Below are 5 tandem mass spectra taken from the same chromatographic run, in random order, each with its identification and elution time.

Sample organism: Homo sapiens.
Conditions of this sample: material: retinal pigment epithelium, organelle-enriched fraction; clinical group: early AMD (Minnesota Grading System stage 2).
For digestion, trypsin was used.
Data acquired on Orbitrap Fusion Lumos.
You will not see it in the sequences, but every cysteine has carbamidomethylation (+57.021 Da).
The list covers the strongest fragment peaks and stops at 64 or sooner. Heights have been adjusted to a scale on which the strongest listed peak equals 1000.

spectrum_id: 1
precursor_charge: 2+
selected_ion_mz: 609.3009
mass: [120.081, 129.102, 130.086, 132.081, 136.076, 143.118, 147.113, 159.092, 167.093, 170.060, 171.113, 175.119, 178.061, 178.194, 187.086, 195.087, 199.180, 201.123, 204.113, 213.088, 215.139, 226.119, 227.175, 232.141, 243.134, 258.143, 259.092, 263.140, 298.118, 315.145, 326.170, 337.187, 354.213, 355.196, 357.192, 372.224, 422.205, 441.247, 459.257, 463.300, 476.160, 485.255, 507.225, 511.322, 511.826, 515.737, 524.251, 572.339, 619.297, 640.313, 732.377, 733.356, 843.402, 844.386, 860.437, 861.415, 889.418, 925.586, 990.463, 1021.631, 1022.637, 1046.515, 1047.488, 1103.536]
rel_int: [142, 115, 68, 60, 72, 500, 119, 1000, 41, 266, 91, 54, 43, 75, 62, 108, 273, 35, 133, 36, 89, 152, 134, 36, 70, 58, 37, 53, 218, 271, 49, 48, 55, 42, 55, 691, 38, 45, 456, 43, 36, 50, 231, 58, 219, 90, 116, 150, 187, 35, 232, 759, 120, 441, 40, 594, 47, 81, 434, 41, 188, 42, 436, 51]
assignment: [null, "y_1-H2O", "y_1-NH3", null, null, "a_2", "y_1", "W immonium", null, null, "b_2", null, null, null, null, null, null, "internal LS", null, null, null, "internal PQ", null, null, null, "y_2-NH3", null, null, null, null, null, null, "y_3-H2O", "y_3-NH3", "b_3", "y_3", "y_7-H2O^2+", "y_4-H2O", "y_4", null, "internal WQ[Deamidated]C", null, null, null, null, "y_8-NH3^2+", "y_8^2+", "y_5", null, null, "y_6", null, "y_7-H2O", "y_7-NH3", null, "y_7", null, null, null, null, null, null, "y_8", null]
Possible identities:
#1 GIWQ[Deamidated]CLSPQK (probable)
RT (min): 76.3

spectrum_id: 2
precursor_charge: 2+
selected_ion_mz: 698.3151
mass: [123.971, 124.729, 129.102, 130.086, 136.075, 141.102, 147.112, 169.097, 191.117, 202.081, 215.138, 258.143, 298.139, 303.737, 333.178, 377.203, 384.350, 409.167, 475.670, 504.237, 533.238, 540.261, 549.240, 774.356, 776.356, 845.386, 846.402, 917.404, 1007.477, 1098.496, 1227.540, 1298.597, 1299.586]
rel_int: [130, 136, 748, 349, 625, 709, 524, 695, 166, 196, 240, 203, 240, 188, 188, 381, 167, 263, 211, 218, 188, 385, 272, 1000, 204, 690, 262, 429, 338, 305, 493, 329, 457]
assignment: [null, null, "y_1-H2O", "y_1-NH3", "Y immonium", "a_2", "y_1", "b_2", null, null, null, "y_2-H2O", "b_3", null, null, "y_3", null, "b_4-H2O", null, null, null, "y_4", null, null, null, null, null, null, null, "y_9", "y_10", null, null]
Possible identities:
#1 PAEEDTNVYTEK (secure)
RT (min): 26.5

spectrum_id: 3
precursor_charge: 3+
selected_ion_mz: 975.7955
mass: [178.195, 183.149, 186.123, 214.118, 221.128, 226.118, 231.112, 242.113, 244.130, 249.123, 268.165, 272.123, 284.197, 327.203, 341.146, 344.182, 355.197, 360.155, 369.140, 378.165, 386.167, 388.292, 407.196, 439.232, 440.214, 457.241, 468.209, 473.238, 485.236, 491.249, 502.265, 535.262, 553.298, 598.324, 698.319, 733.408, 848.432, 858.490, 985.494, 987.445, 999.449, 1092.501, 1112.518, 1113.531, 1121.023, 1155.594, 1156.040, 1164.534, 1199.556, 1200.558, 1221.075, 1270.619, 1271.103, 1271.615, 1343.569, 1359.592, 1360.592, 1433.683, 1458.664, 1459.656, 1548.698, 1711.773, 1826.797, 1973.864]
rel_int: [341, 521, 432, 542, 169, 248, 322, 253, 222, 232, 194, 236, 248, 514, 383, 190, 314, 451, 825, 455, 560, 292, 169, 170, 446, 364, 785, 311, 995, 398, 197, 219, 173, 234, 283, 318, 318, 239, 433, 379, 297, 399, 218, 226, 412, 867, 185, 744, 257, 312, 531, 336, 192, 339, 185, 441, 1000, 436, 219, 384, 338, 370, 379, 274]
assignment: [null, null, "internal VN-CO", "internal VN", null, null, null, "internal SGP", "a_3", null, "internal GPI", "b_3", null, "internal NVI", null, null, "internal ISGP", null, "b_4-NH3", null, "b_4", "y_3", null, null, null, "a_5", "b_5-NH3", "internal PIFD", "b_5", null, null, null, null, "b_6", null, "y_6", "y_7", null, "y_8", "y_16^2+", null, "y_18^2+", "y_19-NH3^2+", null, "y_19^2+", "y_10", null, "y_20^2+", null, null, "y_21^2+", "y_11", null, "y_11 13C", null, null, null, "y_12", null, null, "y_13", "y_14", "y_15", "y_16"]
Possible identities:
#1 N[Deamidated]GVNVISGPIFDYDYDGLHDTEDKIK (probable)
RT (min): 117.9

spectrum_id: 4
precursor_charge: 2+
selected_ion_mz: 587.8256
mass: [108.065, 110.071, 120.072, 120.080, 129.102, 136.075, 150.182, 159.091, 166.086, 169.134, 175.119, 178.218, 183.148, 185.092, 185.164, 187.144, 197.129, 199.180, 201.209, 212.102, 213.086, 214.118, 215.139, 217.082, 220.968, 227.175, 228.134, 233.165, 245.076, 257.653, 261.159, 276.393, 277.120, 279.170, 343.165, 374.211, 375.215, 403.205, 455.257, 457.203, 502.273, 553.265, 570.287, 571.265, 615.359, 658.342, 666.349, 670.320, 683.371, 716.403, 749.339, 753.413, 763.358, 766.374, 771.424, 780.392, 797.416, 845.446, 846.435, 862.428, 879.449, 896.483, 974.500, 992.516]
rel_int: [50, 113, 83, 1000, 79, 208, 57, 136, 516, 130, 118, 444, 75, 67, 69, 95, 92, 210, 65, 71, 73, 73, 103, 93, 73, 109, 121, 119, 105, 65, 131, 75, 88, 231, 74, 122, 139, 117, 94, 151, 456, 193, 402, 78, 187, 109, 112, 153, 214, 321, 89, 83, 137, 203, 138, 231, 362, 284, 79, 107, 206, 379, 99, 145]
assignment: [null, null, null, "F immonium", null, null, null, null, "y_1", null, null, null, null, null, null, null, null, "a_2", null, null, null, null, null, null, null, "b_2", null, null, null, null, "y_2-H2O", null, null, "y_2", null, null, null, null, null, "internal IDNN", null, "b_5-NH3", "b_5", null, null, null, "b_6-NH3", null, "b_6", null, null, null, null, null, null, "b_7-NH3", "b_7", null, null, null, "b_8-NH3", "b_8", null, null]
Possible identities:
#1 LIDNNINVIF (secure)
RT (min): 136.6

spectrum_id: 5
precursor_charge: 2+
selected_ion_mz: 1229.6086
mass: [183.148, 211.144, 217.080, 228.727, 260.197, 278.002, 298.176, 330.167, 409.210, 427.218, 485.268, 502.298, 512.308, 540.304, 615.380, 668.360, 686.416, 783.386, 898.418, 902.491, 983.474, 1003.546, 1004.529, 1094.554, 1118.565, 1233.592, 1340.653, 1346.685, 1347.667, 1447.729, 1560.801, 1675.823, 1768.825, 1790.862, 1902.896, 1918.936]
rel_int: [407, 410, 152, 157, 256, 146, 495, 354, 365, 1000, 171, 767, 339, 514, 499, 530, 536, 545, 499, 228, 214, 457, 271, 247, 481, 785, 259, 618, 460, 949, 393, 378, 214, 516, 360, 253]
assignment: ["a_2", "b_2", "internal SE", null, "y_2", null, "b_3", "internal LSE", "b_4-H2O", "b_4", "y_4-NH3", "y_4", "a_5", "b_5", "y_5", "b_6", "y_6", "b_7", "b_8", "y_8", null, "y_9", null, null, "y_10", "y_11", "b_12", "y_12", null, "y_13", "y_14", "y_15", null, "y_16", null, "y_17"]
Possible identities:
#1 PLSELQDDLTLDDTSEALNQLK (secure)
RT (min): 126.1